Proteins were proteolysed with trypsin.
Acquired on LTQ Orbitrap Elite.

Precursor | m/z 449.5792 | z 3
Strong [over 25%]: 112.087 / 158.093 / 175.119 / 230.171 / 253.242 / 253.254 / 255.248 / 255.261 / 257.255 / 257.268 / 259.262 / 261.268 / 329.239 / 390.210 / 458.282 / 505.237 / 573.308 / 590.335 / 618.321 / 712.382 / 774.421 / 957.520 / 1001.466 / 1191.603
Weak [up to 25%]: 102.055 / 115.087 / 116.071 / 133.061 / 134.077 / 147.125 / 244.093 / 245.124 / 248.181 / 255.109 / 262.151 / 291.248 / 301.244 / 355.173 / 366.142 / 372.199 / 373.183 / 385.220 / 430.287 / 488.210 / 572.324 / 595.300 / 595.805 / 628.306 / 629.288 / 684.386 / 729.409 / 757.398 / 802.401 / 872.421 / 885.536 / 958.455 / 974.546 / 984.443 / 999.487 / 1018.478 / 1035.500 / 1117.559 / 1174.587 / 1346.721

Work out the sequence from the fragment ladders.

Precursor: m/z 449.5792; charge: 3+; neutral mass: 1345.716 Da.

In the y series, reading runs from the C-terminus and begins at water plus a proton (19.018):
y1 175.119: +156.101 = R
y2 262.151: +87.032 = S
y3 390.210: +128.059 = Q
y4 505.237: +115.027 = D
y5 618.321: +113.084 = L/I
y6 774.421: +156.100 = R
From the last y ion up to MH+: 572.30 = residues not identified by this step

b ions: N-terminus first, starting mass one proton (1.007):
b1 329.239: +328.232 = V with the terminal +229.16
b2 458.282: +129.043 = E
b3 573.308: +115.026 = D
b4 729.409: +156.101 = R
b6 957.520: +228.111 = perhaps D + L/I, or E + V, or M + P (order unknown)
Difference between MH+ less water and the last b ion: 371.19 = residues not identified by this step

We match the spectrum to [+229.1629]-VEDRLDQSR, calculated mass 1345.715 Da. These steps cannot tell L from I.

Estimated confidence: 90%
Ions assigned:
102.06  imm E
112.09  imm R-NH3
158.09  y1-NH3
175.12  y1
230.17  cleaved tag
244.09  internal DQ
245.12  y2-NH3
262.15  y2
301.24  a1
329.24  b1
372.20  y3-H2O
373.18  y3-NH3
385.22  internal DRL
390.21  y3
430.29  a2
458.28  b2
488.21  y4-NH3
505.24  y4
573.31  b3
618.32  y5
712.38  b4-NH3
729.41  b4
757.40  y6-NH3
774.42  y6
872.42  y7-NH3
957.52  b6
1001.47  y8-NH3
1346.72  prec